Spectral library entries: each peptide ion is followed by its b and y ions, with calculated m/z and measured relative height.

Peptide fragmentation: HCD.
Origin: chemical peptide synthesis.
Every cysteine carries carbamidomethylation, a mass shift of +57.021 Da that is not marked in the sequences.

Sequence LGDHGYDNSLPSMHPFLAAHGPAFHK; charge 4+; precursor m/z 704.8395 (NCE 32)
<pre>
147.1128[11] [y1];
171.1128[2] [b2];
284.1717[16] [y2];
286.1397[2] [b3];
328.6794[2] [y6++];
379.6588[3] [b7++];
397.2088[13] [y7++];
423.1987[10] [b4];
431.2401[6] [y3];
432.7274[2] [y8++];
436.6803[8] [b8++];
468.2459[1] [y9++];
477.2544[5] [y13+++];
480.1963[20] [b9++];
502.2773[2] [y4];
520.9346[1] [y14+++];
524.7880[2] [y10++];
536.7383[2] [b10++];
549.9453[2] [y15+++];
582.2962[27] [y16+++];
598.3222[3] [y11++];
599.3300[17] [y5];
643.2834[9] [b6];
646.8486[39] [y12++];
656.3515[38] [y6];
687.0159[1] [y19+++];
715.3780[15] [y13++];
740.0093[3] [b21+++];
758.3104[15] [b7];
762.8304[7] [b14++];
780.8983[4] [y14++];
793.4104[16] [y7];
796.0393[5] [b23+++];
824.4143[11] [y15++];
845.0621[2] [b24+++];
864.4475[28] [y8];
872.3533[20] [b8];
872.9407[100] [y16++];
884.8911[2] [b16++];
929.4827[2] [y17++];
935.4846[11] [y9];
959.3854[66] [b9];
972.9987[2] [y18++];
976.9516[8] [b18++];
1012.4702[9] [b19++];
1030.0201[2] [y19++];
1048.5687[5] [y10];
1072.4694[21] [b10];
1080.9996[1] [b20++];
1087.5337[1] [y20++];
1195.6371[5] [y11];
1292.6898[36] [y12];
1387.5947[5] [b13];
1524.6536[2] [b14]
</pre>

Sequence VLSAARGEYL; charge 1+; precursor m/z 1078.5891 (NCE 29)
<pre>
213.1598[7] [b2];
295.1652[6] [y2];
300.1918[5] [b3];
442.2660[14] [b5];
598.3671[100] [b6];
637.3304[9] [y5];
655.3886[9] [b7];
708.3675[11] [y6];
779.4046[10] [y7];
784.4312[95] [b8];
866.4366[11] [y8];
947.4945[44] [b9]
</pre>

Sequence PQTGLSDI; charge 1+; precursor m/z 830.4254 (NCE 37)
<pre>
132.1019[6] [y1];
226.1186[100] [b2];
247.1288[7] [y2];
327.1663[28] [b3];
334.1609[5] [y3];
384.1878[24] [b4];
497.2718[4] [b5];
699.3308[4] [b7]
</pre>

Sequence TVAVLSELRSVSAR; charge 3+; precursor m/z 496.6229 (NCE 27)
<pre>
201.1234[11] [b2];
272.1605[4] [b3];
371.2289[1] [b4];
394.7405[2] [y7++];
502.7778[5] [y9++];
559.3198[17] [y10++];
608.8541[14] [y11++];
621.8563[6] [b12++];
644.3726[100] [y12++];
693.9068[2] [y13++]
</pre>